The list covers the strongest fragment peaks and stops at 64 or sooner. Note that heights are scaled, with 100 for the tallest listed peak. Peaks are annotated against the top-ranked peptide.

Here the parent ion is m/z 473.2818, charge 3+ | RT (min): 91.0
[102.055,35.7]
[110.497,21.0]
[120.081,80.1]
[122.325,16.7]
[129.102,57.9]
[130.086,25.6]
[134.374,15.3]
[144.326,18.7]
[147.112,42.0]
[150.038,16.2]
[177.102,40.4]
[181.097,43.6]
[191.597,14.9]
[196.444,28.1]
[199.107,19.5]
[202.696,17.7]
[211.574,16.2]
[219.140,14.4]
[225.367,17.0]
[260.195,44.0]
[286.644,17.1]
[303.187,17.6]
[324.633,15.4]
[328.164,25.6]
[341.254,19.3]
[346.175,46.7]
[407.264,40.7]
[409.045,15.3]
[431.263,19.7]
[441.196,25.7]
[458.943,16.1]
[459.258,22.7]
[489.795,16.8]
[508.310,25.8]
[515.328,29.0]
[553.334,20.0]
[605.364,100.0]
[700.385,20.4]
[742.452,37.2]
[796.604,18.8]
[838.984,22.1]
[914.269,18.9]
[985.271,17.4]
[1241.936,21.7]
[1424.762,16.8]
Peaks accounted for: 102.055 -> imm E, 120.081 -> imm F, 129.102 -> y1-H2O, 130.086 -> y1-NH3, 147.112 -> y1, 260.195 -> y2, 303.187 -> y5++, 328.164 -> PTF-H2O internal, 341.254 -> b3, 346.175 -> PTF internal, 407.264 -> y3, 459.258 -> LPTF internal, 508.310 -> y4, 553.334 -> b5-H2O, 605.364 -> y5, 700.385 -> b6
Sequence: KLVETELPTFLK
Assignment confidence: confident
Mods: none
Monoisotopic mass: 1416.8228 Da
Precursor mass error: +0.5 ppm
Intensity explained: 51%
Measured neutral mass: 1416.824 Da

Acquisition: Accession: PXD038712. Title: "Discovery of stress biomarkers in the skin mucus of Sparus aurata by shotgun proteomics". Organism(s): Sparus aurata. Conditions of this sample: material: skin mucus; treatment: hypoxia. Digestion protease: trypsin. Acquisition was done on Q Exactive.